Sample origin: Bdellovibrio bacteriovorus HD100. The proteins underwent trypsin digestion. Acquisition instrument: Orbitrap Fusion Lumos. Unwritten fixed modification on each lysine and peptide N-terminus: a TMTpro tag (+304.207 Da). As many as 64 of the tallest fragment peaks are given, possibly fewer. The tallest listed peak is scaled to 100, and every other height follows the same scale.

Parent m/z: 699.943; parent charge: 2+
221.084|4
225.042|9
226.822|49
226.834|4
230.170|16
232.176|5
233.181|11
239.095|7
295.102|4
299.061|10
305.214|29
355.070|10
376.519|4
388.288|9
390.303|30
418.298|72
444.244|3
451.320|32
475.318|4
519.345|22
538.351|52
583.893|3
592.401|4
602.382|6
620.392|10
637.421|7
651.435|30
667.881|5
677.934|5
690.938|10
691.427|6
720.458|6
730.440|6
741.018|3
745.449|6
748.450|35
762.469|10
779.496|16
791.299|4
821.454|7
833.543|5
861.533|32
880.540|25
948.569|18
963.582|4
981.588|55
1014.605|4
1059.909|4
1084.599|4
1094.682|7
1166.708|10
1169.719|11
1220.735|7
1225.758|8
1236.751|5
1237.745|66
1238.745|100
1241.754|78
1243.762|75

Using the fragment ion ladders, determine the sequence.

A precursor at m/z 699.943 with charge 2+ means a neutral mass of 1397.871 Da.

y ions in order from the C-terminus, measured from water plus a proton (19.018):
y1 451.320: +432.302 = K(+304.21)
y2 538.351: +87.031 = S
y3 651.435: +113.084 = L/I
y4 779.496: +128.061 = Q
y5 880.540: +101.044 = T
y6 981.588: +101.048 = T
Delta mass, final y ion to intact peptide (MH+): 417.29 = L/I with the terminal +304.21

We read the b series from the N-terminus, starting from a proton (1.007):
b1 418.298: +417.291 = L/I with the terminal +304.21
b2 519.345: +101.047 = T
b3 620.392: +101.047 = T
b4 748.450: +128.058 = Q
b5 861.533: +113.083 = L/I
b6 948.569: +87.036 = S
From the final b ion to the full peptide (MH+, water subtracted): 432.30 = K(+304.21)

The peptide that matches is ITTQLSK, with a calculated mass of 1397.874 Da. The masses do not tell L from I, so that choice is not read from the ladders.

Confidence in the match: 0.99
Fragment assignments: 305.214 is intact tag | 390.303 is a1 | 418.298 is b1 | 444.244 is int TTQL | 451.320 is y1 | 519.345 is b2 | 538.351 is y2 | 592.401 is a3 | 602.382 is b3-H2O | 620.392 is b3 | 651.435 is y3 | 690.938 is parent-H2O(2+) | 691.427 is parent-NH3(2+) | 720.458 is a4 | 730.440 is b4-H2O | 748.450 is b4 | 762.469 is y4-NH3 | 779.496 is y4 | 833.543 is a5 | 861.533 is b5 | 880.540 is y5 | 948.569 is b6 | 963.582 is y6-H2O | 981.588 is y6